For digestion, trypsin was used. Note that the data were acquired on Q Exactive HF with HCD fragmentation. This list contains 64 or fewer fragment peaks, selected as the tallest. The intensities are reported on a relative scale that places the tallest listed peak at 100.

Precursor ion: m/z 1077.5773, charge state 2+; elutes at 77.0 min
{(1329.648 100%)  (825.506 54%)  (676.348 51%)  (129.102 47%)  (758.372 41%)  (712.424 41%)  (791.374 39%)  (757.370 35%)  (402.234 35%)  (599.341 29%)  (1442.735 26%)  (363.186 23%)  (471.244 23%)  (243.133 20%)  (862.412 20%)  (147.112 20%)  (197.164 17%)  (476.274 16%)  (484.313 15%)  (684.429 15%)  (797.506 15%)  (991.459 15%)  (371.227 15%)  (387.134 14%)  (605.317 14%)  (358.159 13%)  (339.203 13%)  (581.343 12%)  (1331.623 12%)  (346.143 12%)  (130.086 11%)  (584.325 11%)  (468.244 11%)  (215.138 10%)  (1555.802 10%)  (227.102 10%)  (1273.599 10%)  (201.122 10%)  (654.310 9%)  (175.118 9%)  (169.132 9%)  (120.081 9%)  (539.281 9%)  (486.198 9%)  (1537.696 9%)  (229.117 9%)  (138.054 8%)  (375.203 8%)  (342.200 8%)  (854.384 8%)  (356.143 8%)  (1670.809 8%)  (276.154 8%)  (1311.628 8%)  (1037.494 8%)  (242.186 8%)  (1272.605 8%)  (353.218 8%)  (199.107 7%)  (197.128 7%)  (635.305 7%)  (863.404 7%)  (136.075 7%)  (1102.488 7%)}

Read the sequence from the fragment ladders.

Precursor (2+) at m/z 1077.5773: neutral mass 2153.140 Da.

Starting from water plus a proton (19.018), the y series reads from the C-terminus:
y1 147.112: +128.094 = K
y2 276.154: +129.042 = E
y3 363.186: +87.032 = S
y4 476.274: +113.088 = L/I
y5 605.317: +129.043 = E
y6 676.348: +71.031 = A
y7 791.374: +115.026 = possibly D
y8 862.412: +71.038 = A
y9 991.459: +129.047 = E
y? 1329.648: +338.189 = an unassigned stretch
y? 1442.735: +113.087 = L/I
y? 1555.802: +113.067 = L/I
From the final y ion to the full peptide (MH+): 598.35 = an unassigned stretch

Reading the b ions from the N-terminus, with a proton (1.007) as the start:
b2 242.186: +241.179 = a gap that fits K + L/I (order open)
b3 371.227: +129.041 = E
b4 484.313: +113.086 = L/I
b5 599.341: +115.028 = D
b6 712.424: +113.083 = L/I
b7 825.506: +113.082 = L/I

Together the steps give <gap 241.179>ELDLL<gap 338.189>EA<gap 115.026>AELSEK, with each open stretch written as its mass. Any L could be I.

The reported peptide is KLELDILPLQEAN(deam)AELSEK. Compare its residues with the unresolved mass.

- KL: calculated 241.179, observed 241.179
- PLQ: calculated 338.195, observed 338.189
- N(deam): calculated 115.027, observed 115.026
Peptide mass: 2153.147 Da (calculated).

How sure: confident
Fragment assignments:
1329.65 → y12
825.51 → b7
676.35 → y6
129.10 → y1-H2O
712.42 → b6
791.37 → y7
599.34 → b5
1442.74 → y13
363.19 → y3
471.24 → internal-LELD
243.13 → internal-LE
862.41 → y8
147.11 → y1
476.27 → y4
484.31 → b4
684.43 → a6
797.51 → a7
991.46 → y9
371.23 → b3
605.32 → y5
358.16 → internal-ELD
339.20 → internal-PLQ
130.09 → y1-NH3
468.24 → internal-PLQE
215.14 → internal-LE-CO
1555.80 → y14
201.12 → internal-LS
654.31 → internal-PLQEAN(deam)
539.28 → internal-PLQEA
229.12 → internal-LD
342.20 → internal-LDI
276.15 → y2
1311.63 → y12-H2O
242.19 → b2
353.22 → b3-H2O
1102.49 → y10-NH3